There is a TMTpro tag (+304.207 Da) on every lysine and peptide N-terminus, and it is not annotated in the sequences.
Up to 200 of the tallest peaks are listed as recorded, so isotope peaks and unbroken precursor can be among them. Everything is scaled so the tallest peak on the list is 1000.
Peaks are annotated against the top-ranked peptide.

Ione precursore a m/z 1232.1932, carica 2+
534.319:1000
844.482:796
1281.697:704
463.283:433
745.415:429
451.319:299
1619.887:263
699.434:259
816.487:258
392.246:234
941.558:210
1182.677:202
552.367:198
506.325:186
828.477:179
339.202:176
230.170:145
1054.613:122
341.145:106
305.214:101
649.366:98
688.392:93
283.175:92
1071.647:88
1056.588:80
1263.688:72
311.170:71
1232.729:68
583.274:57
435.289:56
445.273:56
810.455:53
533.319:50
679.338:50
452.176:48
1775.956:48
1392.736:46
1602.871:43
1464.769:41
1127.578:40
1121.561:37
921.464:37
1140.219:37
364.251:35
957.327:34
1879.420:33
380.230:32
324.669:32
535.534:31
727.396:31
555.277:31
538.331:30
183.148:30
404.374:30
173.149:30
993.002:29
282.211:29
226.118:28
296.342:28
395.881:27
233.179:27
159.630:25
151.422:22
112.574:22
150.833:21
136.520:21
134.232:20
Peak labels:
ion	m/z
y1	451.319
y2	552.367
y3	699.434
y4	828.477
y5	941.558
y6	1056.588
y8	1281.697
y11	1619.887
y11(2+)	810.455
b1	392.246
b2	463.283
b3	534.319
b5	688.392
b6	745.415
b7	844.482
b9	1054.613
b10	1182.677
y8-H2O	1263.688
y9-NH3	1392.736
y11-NH3	1602.871
b2-H2O	445.273
a1	364.251
a2	435.289
a3	506.325
a7	816.487
int(QP)	226.118
int(PGGV)	311.170
int(PLQ)	339.202
int(PQD)	341.145
int(PQDLE)	583.274
int(PLQPQD)	679.338
tag ion	305.214
Rank 1: SAAPGGVPLQPQDLEFTK
Confidence: 0.99
Theoretical neutral mass: 2462.3666 Da
Precursor mass error: +2.1 ppm
Explained intensity: 83%

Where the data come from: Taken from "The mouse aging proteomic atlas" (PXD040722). The sample was taken from Mus musculus. The sample: strain: C57BL/6J; genotype: wild type; mixed in run: ages 6, 15, 24 and 30 months. Protease used: trypsin. Measurements were performed with Orbitrap Fusion Lumos as the instrument.